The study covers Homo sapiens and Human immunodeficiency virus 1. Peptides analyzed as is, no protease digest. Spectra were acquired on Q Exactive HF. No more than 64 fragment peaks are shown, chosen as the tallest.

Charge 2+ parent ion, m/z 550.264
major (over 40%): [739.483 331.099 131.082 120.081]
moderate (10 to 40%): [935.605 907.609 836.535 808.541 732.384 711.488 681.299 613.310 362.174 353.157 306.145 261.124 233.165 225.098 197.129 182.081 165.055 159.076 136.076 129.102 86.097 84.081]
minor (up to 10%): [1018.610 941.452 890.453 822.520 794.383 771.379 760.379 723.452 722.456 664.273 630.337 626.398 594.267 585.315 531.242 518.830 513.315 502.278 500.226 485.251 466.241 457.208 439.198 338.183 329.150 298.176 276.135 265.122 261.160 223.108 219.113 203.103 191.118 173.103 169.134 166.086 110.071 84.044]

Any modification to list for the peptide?
No, none.

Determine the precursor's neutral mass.
Applying (m/z − 1.00728) × 2 yields 1098.513 Da.

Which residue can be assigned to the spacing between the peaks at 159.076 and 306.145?
Difference 147.069, in line with phenylalanine (F) (residue mass 147.068).

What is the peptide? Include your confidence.
  SAFLSHQFY - 99%

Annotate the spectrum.
Imm-Q-NH3 84.04
Imm-L/I 86.10
Imm-H 110.07
Imm-F 120.08
a2 131.08
Imm-Y 136.08
b2 159.08
y1 182.08
b3 306.15
y2 329.15
int(LSH) 338.18
int(SHQ) 353.16
y3-H2O 439.20
y3 457.21
int(LSHQ) 466.24
int(FLSH) 485.25
int(SHQF) 500.23
y4 594.27
y5-NH3 664.27
y5 681.30
b7 771.38
y6 794.38
y7 941.45
Probable second peptide in the scan: KIRDLLPVM[+15.9949] (2+, m/z 550.83): y2 265.12, y3 362.17, b4 513.32, b5 626.40, b6 739.48, b7 836.54, b8 935.61